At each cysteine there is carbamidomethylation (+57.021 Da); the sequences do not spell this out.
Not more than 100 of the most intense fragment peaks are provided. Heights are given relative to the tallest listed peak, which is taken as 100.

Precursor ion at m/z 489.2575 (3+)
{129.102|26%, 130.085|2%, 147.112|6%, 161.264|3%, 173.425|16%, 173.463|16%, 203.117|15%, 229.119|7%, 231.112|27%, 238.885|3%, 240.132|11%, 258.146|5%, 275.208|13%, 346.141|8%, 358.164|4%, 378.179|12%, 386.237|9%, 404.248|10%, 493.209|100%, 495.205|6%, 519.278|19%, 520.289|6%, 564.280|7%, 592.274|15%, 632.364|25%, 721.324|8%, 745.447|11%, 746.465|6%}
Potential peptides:
#1 [+26.0157]-FGFDVEILDEKK (prob. 90%)
PTMs: an acetaldehyde adduct on the N-terminus
Share of listed intensity explained: 84%
From protein: Probable cytosol aminopeptidase (pepA, Q8RHT8)
Residues: 191-202
Protein's organism: Fusobacterium nucleatum
Measured neutral mass: 1464.751 Da
Order not fixed by the main ion series: F1-G2
Matched peaks:
129.102	y(1)-H2O
130.085	y(1)-NH3
147.112	y(1)
203.117	a(2)
229.119	int. VE
231.112	b(2)
240.132	int. EK-H2O
258.146	int. EK
275.208	y(2)
358.164	int. LDE
378.179	b(3)
386.237	y(3)-H2O
404.248	y(3)
493.209	b(4)
519.278	y(4)
564.280	a(5)
592.274	b(5)
632.364	y(5)
721.324	b(6)
745.447	y(6)

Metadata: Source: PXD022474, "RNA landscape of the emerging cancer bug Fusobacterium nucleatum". Organism of origin: Fusobacterium nucleatum subsp. nucleatum ATCC 23726. The sample: strain: ATCC 23726. Peptides were generated by digestion with trypsin. Which instrument and fragmentation? Orbitrap Fusion and HCD.